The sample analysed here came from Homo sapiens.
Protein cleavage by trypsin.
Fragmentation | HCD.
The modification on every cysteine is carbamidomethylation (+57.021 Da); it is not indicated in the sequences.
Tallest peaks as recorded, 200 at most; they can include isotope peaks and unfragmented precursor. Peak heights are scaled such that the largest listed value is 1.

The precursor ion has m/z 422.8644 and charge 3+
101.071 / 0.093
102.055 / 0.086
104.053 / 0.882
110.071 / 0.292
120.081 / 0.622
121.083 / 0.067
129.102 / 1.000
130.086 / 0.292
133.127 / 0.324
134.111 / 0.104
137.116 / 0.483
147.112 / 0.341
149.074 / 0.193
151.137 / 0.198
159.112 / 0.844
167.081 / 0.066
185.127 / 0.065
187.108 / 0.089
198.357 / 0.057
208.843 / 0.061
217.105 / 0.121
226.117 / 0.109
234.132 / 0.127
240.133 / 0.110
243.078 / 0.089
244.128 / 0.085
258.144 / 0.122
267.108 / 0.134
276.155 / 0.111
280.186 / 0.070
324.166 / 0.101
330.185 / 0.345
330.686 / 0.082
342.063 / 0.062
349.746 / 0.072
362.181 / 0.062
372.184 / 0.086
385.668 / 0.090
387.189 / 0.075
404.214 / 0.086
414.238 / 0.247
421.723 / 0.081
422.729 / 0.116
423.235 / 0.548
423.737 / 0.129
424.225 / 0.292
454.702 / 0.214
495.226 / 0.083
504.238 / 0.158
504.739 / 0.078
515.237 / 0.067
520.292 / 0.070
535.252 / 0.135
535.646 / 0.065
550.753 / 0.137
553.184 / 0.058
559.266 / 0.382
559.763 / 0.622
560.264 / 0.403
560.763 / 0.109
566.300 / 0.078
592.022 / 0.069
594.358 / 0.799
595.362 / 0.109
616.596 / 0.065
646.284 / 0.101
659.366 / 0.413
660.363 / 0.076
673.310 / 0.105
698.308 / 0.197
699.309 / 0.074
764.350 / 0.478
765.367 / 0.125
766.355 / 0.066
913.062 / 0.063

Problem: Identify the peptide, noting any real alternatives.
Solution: MQDKTQMQEK
Reliability: almost certain

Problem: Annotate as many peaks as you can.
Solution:
147.112 → y1
276.155 → y2
404.214 → y3
535.252 → y4
764.350 → y6
504.238 → y8++
129.102 → y1-H2O
130.086 → y1-NH3
258.144 → y2-H2O
387.189 → y3-NH3
646.284 → y5-NH3
559.266 → y9-H2O++
559.763 → y9-NH3++
243.078 → b2-NH3
372.184 → int(QDK)
101.071 → immonium Q
102.055 → immonium E
104.053 → immonium M
504.739 → y8++ 13C
560.264 → y9-NH3++ 13C
560.763 → y9-NH3++ 13C2

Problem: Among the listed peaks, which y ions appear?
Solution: y1, y2, y3, y4, y6 and y8.

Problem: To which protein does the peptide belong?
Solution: Regulator of G-protein signaling 10 (RGS10, O43665), residues 80 to 89.

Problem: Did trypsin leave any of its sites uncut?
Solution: 1, namely after K4.